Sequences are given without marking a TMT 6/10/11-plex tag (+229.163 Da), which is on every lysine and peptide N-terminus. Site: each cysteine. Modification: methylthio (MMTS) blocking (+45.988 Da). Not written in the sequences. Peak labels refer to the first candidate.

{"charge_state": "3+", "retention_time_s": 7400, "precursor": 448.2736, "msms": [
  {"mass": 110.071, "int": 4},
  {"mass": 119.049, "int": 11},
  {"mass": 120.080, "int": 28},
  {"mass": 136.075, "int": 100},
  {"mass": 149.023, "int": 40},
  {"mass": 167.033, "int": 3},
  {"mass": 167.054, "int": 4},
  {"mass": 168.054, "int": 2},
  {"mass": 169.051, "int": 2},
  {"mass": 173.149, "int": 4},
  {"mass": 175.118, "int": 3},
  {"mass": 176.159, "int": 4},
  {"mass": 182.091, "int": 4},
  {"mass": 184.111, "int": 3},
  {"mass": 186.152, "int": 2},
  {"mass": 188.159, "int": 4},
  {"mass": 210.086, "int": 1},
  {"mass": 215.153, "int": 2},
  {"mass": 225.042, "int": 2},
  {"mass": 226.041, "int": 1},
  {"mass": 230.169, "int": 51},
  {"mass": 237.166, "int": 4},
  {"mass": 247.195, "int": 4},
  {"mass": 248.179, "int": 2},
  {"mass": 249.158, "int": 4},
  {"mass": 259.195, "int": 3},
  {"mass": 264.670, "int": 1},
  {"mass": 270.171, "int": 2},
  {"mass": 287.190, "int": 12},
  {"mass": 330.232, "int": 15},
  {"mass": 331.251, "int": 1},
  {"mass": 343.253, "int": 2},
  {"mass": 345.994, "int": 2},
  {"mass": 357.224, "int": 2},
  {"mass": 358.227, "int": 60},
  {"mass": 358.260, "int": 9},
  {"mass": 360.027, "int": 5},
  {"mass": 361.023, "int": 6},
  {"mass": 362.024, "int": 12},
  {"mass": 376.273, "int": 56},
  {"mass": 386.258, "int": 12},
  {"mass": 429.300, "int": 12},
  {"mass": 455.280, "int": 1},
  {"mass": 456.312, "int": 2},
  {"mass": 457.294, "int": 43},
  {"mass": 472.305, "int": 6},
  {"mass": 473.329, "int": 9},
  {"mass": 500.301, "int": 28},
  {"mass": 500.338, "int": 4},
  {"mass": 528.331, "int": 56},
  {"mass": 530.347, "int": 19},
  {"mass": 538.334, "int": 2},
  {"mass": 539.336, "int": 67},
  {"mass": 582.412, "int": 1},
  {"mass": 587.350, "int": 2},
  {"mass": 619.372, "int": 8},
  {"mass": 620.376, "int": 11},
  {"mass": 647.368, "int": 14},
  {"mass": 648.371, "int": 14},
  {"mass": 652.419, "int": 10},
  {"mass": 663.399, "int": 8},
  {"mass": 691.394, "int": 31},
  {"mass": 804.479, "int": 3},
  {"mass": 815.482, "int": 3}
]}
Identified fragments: y1 +K = 376.273 | y2 +Y = 539.336 | y2 2+ = 270.171 | y3 +I = 652.419 | y4 +Y = 815.482 | b1 +Q = 358.227 | b2 +V = 457.294 | b3 +A = 528.331 | b4 +Y = 691.394 | b5 +I = 804.479 | y1-H2O = 358.260 | a1 = 330.232 | a2 = 429.300 | a3 = 500.338 | a4 = 663.399 | immonium Y = 136.075 | whole tag = 230.169
Peptide candidates: {"QVAYIYK": "near certain, 99%"}
Chemical formula: C59[13C]8H105N11[15N]2O15; Theoretical neutral mass: 1341.8062 Da; Share of listed intensity explained: 63%; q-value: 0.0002; Observed mass: 1341.799 Da

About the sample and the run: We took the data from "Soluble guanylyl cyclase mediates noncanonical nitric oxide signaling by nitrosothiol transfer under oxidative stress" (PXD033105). The study's record names Mus musculus and Rattus norvegicus. The study asks how soluble guanylyl cyclase (GC1) alpha subunit transfers nitrosothiols to other proteins (transnitrosation) under oxidative stress, including to oxidized thioredoxin 1 and RhoA. Cysteine S-nitrosation targets were identified by TMT-labelled quantitative proteomics with biotin-switch enrichment of modified peptides. Proteolytic enzyme: trypsin. Mass spectrometer: Q Exactive HF.